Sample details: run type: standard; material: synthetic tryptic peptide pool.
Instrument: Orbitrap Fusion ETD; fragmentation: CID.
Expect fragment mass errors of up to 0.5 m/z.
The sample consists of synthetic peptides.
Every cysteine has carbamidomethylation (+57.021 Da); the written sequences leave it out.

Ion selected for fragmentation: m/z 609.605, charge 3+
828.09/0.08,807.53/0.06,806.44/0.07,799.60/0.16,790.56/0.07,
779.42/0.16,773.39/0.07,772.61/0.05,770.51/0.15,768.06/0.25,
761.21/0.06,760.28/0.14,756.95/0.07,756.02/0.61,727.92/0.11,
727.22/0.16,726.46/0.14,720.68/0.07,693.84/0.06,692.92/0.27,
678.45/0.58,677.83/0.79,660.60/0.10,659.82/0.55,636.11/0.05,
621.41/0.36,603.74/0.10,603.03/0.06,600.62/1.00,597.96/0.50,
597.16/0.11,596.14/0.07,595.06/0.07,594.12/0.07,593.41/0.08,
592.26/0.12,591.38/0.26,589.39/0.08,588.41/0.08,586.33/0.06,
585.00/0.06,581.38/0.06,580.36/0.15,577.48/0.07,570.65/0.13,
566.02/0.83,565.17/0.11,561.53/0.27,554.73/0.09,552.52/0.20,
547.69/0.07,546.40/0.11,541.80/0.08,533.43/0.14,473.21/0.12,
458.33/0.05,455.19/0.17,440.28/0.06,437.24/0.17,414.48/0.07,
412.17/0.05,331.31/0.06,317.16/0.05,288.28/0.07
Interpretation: DGGSGVIM[Oxidation]EHPGEESPGR (0.90)
Elemental formula: C73H115N23O30S
Share of listed intensity explained: 28%
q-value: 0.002
Precursor neutral mass: 1825.793 Da
Cleavage: one end was not made by the enzyme
Residues the ladder does not order: D1-G2, M8-G12, E13-R18
Matched peaks: b4 (317.16) | b6-H2O (455.19) | b6 (473.21) | y15³⁺ (533.43) | y16³⁺ (552.52) | b12²⁺ (577.48) | b7 (586.33) | p-H2O³⁺ (603.74) | y11²⁺ (621.41) | y12²⁺ (677.83) | y13²⁺ (727.22) | y14²⁺ (756.02) | y15²⁺ (799.60) | y16²⁺ (828.09)